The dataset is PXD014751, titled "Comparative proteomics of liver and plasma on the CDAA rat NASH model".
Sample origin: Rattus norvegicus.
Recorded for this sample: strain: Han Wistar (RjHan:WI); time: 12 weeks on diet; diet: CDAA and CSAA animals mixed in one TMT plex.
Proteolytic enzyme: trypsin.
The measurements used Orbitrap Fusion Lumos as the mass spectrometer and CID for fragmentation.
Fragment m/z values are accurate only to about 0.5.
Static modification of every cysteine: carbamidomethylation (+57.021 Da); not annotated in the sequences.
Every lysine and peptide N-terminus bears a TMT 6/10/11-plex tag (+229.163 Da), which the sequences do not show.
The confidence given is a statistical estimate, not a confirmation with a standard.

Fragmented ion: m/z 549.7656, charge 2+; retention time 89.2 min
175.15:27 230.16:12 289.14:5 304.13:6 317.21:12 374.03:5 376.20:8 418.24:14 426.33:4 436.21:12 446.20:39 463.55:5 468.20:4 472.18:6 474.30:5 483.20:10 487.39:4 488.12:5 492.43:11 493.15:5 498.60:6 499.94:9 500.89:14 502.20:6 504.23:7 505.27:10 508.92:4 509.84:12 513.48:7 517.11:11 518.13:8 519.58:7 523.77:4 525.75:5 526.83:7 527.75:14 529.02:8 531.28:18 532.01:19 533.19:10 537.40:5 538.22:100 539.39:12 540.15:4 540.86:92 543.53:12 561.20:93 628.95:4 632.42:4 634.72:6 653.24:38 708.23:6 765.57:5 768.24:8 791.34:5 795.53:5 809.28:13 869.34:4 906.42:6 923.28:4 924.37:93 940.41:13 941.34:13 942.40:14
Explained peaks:
175.15,y1
304.13,y2
538.22,y4
653.24,y5
317.21,b1
446.20,b2
561.20,b3
708.23,b4
924.37,b6
374.03,y3-NH3
906.42,b6-H2O
289.14,a1
418.24,a2
540.86,precursor-H2O^2
539.39,y4 isotope
Peptide call: SEDFSER, 0.98
Molecular formula: C43[13C]4H72N11[15N]O18
Monoisotopic mass: 1097.5192 Da
Precursor error: -2.3 ppm
Intensity explained: 58%
Backbone bonds with an ion: 6 of 6
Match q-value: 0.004
Protein: Ankyrin repeat domain-containing protein 11 (Ankrd11, A0A8I6AA00)
Organism: Rattus norvegicus